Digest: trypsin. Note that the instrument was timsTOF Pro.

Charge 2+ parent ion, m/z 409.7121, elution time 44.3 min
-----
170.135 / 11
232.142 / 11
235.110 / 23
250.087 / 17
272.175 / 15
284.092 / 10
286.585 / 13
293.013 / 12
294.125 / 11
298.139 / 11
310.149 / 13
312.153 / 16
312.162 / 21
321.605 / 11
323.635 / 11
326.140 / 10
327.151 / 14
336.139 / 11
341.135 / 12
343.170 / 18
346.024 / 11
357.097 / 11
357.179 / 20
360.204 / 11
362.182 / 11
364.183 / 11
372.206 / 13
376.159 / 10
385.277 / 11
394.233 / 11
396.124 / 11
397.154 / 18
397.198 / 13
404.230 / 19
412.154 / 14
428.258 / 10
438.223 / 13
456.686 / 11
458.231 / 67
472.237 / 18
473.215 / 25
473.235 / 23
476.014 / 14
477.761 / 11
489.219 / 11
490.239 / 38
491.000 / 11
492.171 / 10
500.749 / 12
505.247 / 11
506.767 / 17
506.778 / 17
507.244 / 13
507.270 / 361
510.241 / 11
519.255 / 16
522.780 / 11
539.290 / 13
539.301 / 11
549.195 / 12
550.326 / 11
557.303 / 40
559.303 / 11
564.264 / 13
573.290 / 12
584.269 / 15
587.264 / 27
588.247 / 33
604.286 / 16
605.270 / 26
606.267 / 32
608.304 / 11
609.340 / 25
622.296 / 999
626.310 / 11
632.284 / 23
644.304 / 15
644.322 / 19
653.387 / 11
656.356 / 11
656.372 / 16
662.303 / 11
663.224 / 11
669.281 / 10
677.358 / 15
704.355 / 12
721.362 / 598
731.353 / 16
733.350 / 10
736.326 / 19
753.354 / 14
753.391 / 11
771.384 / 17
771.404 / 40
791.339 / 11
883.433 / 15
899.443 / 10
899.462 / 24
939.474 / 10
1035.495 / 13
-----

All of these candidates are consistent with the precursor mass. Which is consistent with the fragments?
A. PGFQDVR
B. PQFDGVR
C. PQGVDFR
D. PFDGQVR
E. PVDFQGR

Candidate E, PVDFQGR.

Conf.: 99%
Annotation: 232.142 y2; 312.153 b3; 343.170 y3-NH3; 360.204 y3; 490.239 y4-NH3; 507.270 y4; 604.286 y5-H2O; 605.270 y5-NH3; 622.296 y5; 644.304 b6; 721.362 y6